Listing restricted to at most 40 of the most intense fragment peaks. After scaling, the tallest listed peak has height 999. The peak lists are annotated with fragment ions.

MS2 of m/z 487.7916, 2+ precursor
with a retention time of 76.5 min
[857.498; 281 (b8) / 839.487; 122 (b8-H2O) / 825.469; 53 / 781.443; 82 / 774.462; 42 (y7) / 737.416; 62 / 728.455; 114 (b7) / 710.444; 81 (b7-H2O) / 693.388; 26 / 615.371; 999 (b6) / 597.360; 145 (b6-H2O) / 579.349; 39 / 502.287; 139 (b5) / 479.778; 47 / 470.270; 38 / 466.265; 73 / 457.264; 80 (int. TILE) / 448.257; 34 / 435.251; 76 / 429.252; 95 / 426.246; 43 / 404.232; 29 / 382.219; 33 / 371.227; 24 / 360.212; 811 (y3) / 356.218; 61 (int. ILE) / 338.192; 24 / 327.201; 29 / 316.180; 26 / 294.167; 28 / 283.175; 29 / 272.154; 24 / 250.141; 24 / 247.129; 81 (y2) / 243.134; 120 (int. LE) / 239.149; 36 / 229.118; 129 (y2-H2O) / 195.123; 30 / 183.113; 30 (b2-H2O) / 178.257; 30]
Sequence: SLISTILEV, probability 0.80 / TVTTVILEV, probability 0.10
Different peptides fit this precursor.
Measured neutral mass: 973.569 Da

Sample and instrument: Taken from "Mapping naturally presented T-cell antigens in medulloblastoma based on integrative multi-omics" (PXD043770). The sample under study is from Homo sapiens. Recorded for this sample: material: brain tumor tissue; clinical group: medulloblastoma; extract: HLA class I immunoprecipitation (W6/32). No protease digestion was performed before the peptides were measured. Run on Orbitrap Fusion Lumos, fragmented with CID.